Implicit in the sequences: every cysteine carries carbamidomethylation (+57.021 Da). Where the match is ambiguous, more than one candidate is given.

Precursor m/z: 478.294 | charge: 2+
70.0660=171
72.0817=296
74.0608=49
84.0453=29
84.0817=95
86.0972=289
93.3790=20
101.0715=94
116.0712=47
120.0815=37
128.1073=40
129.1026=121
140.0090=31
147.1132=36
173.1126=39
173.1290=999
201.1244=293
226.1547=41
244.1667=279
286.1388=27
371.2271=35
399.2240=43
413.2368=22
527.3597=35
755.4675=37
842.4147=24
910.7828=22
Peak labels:
147.1132 y1
244.1667 y2
527.3597 y5
755.4675 y7
201.1244 b2
129.1026 y1-H2O
226.1547 y2-H2O
74.0608 a1
173.1290 a2
286.1388 internal VEG
399.2240 internal VEGL
70.0660 Imm-P
72.0817 Imm-V
84.0453 Imm-E-H2O
84.0817 Imm-K-NH3
86.0972 Imm-L/I
Possible identities: {"TVVEGLLPK": 0.99}
Modified residues: none
Calculated monoisotopic mass: 954.5750 Da
Bonds covered: 4 of 8
Protein match: Zn(2)-C6 fungal-type domain-containing protein (SMACR_01881, A0A8S8ZX48)
Species: Sordaria macrospora
Observed mass: 954.573 Da

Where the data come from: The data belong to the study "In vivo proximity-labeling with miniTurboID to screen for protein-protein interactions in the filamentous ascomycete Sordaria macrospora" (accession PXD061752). Source organism: Sordaria macrospora. Sample conditions: material: mycelium, biotin affinity-enriched proteins; medium: Biomalt maize medium. Digestion of the proteins employed trypsin. Instrument used: Q Exactive HF. The peak lists were processed by MaxQuant, which moves fragments of known charge to their 1+ m/z.